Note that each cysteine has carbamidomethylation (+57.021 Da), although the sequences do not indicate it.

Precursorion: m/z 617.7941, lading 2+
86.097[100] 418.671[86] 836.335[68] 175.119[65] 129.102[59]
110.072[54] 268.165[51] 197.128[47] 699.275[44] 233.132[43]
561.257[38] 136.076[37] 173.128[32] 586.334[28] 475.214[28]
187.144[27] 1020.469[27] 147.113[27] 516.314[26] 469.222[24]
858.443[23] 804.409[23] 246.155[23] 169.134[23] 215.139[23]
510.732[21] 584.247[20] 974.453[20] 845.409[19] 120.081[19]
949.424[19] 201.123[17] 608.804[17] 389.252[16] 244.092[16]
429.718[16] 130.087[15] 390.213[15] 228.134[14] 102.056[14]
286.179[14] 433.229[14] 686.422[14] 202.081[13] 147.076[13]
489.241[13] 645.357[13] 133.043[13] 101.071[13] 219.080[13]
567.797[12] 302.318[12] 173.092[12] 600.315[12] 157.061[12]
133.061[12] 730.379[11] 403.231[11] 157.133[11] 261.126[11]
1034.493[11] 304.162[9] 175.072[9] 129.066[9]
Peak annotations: 86.097 -> Imm-L/I, 110.072 -> Imm-H, 136.076 -> Imm-Y, 173.092 -> int(TA), 175.119 -> y1, 187.144 -> a2, 197.128 -> b2-H2O, 215.139 -> b2, 268.165 -> b3-H2O, 286.179 -> b3, 418.671 -> y6++, 469.222 -> y3, 475.214 -> y7++, 510.732 -> y8++, 561.257 -> y9++, 584.247 -> y4, 699.275 -> y5, 836.335 -> y6, 949.424 -> y7
Assignment: LTALHDDYMR (low); ITALHDDYMR (low)
The sequence fits with Ile and with Leu.
Likely interfering peptide: SITESMPVQSR (2+, m/z 617.81): 201.123 -> b2, 390.213 -> y3, 586.334 -> y5, 845.409 -> b8, 1034.493 -> y9

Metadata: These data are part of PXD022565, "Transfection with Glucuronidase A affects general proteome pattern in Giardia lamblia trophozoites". Species: Giardia duodenalis assemblage B. Sample conditions: strain: WBC6; material: trophozoites; genotype: wild type (untransfected); medium: modified TYI-S-33. Protease used: trypsin. Instrument used: Q Exactive HF. Fragmentation used: HCD.